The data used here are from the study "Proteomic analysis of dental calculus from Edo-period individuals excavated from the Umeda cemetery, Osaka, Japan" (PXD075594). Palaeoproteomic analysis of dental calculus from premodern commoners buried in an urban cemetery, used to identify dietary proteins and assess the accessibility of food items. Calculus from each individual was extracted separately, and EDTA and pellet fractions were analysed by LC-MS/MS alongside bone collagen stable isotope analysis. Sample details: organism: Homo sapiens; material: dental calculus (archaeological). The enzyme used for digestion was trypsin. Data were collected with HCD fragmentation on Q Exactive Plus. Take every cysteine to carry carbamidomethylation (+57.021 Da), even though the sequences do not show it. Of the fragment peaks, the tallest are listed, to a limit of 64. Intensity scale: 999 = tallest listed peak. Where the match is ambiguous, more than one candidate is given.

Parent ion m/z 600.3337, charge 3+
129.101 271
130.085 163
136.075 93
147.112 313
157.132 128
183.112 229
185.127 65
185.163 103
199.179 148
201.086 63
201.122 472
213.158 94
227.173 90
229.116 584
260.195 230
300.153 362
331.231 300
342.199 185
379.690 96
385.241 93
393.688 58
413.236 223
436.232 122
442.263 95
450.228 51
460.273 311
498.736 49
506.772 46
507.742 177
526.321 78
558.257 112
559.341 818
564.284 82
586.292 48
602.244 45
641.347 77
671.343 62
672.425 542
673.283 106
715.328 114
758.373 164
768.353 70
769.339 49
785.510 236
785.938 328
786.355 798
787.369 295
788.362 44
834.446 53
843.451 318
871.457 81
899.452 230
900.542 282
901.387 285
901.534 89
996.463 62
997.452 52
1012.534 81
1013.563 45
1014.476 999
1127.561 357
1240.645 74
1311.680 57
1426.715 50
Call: LDSNREALDLIVEAIK, firm, 99%
Modified residues: none
Formula: C78H135N21O27
Matched intensity: 73%
Termini: one end was not made by the enzyme
Peak annotations: 1014.48 b_9 | 559.34 y_5 | 229.12 b_2 | 672.43 y_6 | 201.12 a_2 | 300.15 internal-ALD | 1127.56 b_10 | 785.94 y_14^2 | 843.45 y_15^2 | 147.11 y_1 | 460.27 y_4 | 331.23 y_3 | 129.10 y_1-H2O | 785.51 y_7 | 260.20 y_2 | 899.45 b_8 | 413.24 internal-ALDL | 342.20 internal-LDL | 507.74 b_9^2 | 130.09 y_1-NH3 | 199.18 internal-LI-CO | 157.13 internal-AL-CO | 715.33 b_6 | 185.16 internal-IV-CO | 442.26 y_4-H2O | 213.16 internal-IV | 227.17 internal-LI | 564.28 b_10^2 | 871.46 a_8 | 1240.65 b_11 | 768.35 b_7-H2O | 185.13 internal-AL | 201.09 internal-EA | 996.46 b_9-H2O | 393.69 b_7^2 | 834.45 y_15-H2O^2 | 997.45 b_9-NH3 | 450.23 b_8^2 | 769.34 b_7-NH3 | 498.74 b_9-H2O^2 | 586.29 b_5